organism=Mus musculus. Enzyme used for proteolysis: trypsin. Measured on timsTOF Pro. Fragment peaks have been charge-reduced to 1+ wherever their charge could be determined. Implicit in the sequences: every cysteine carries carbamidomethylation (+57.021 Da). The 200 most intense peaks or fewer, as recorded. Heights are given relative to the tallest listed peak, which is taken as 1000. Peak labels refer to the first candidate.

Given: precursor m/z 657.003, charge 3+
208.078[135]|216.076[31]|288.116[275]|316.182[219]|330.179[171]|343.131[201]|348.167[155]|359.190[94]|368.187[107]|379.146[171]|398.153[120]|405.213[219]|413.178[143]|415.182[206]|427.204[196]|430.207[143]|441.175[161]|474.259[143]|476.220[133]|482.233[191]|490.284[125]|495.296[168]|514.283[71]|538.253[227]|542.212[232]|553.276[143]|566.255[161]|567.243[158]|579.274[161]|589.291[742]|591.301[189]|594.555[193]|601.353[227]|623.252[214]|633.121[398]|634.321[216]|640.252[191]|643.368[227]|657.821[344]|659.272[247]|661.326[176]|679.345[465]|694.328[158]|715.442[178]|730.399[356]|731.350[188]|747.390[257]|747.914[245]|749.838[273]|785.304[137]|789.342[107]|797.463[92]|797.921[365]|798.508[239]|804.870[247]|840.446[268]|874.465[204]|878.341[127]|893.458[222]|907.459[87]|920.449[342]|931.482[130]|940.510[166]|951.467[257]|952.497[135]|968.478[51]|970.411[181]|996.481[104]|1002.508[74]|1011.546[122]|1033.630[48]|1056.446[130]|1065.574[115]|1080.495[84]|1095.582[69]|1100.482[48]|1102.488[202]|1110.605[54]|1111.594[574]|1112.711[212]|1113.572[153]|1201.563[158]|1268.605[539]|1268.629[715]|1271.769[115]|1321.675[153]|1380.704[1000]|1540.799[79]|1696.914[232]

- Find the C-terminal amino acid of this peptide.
  Arginine (R)

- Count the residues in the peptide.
  Residue count: 17.

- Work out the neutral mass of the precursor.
  1967.987 Da, the result of (m/z minus 1.00728) times 3.

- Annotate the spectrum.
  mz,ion
474.259,y4
968.478,y8
747.390,y13²⁺
797.921,y14²⁺ +T
476.220,b4
589.291,b5 +L
634.321,b11²⁺
1380.704,b12 +L
840.446,b15²⁺ +N[Deamidated]AL
951.467,y8-NH3
1080.495,y9-NH3

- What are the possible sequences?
  ICTTLIGLEEHLN[Deamidated]ALDR (98%)